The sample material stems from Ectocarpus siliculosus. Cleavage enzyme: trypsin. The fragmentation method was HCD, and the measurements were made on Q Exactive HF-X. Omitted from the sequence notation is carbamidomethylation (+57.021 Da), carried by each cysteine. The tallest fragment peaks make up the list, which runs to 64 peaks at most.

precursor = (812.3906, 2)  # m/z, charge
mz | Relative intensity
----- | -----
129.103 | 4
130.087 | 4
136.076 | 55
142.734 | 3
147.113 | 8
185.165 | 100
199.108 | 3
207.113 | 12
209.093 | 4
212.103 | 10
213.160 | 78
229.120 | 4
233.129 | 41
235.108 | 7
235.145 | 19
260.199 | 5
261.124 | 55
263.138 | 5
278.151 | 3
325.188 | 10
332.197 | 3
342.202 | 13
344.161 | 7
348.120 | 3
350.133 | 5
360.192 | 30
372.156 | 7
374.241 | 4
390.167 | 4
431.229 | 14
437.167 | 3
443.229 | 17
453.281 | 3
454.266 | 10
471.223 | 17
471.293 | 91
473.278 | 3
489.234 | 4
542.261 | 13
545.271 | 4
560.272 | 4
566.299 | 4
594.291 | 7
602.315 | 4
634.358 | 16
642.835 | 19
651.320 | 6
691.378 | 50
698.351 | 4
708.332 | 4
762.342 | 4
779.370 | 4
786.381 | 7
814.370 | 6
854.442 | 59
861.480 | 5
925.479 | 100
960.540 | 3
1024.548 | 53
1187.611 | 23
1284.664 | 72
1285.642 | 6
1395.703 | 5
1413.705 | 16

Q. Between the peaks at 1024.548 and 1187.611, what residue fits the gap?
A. Difference 163.063, in line with tyrosine (Y) (residue mass 163.063).

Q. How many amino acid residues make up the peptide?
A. Residue count: 14.

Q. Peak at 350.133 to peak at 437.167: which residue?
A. The observed gap, 87.034, agrees with the residue mass of serine (S), 87.032.

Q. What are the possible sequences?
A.
  YADSYVNIM(ox)SAFVK 99%

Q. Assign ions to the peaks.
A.
129.103  y1-18
130.087  y1-17
136.076  immonium Y
147.113  y1
207.113  a2
235.108  b2
350.133  b3
437.167  b4
634.358  y6-64
698.351  y6
861.480  y8-64
925.479  y8
1024.548  y9
1187.611  y10

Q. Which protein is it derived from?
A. Inositol 2-dehydrogenase (Esi_0249_0030, D7FTB5), residues 330 to 343.

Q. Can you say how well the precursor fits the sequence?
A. That is an error of +1.0 ppm, since the calculated m/z is 812.3898.

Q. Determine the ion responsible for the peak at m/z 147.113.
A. Peak m/z 147.113 -> y1: the last residue (K), charge 1+.